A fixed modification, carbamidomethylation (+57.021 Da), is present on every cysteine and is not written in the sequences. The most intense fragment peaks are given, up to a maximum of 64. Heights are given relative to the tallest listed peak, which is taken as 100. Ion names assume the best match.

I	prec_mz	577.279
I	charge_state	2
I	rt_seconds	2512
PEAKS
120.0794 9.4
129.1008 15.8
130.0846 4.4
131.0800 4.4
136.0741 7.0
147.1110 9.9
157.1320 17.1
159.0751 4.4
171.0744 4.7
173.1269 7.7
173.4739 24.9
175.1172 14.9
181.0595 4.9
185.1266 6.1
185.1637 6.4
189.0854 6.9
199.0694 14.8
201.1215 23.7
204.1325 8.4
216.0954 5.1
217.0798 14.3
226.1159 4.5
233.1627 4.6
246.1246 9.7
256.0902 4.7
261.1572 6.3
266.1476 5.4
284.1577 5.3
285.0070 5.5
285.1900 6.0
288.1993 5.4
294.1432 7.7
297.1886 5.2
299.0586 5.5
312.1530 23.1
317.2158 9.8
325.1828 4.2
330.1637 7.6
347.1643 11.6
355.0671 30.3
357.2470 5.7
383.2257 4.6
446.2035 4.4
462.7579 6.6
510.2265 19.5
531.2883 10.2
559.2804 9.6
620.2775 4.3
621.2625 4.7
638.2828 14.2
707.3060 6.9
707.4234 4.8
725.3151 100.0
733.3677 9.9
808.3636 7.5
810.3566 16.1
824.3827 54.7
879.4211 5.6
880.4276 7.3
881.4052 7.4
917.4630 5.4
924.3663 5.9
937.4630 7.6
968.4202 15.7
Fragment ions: imm. Y at 136.0741 | internal-SI-CO at 173.1269 | y(1) at 175.1172 | a(2) at 189.0854 | b(2)-H2O at 199.0694 | internal-SI at 201.1215 | internal-SQ at 216.0954 | b(2) at 217.0798 | b(3)-H2O at 312.1530 | b(3) at 330.1637 | y(3) at 347.1643 | y(4) at 510.2265 | y(5)-H2O at 620.2775 | y(5)-NH3 at 621.2625 | y(5) at 638.2828 | y(6)-H2O at 707.3060 | y(6) at 725.3151 | y(7) at 824.3827 | y(8) at 937.4630
Sequences that fit:
1. ESIVSQYGDR 99%
Cleavages seen: 7 of 9; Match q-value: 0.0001; Residues the ladder does not order: E1-S2, G8-D9

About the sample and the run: Sample origin: Labeo rohita. The sample: material: intestine tissue; treatment: vehicle (PBS injection); time: 48 hours post infection. Digestion enzyme: trypsin. Peptides were fragmented with HCD and the spectra were recorded on Orbitrap Fusion.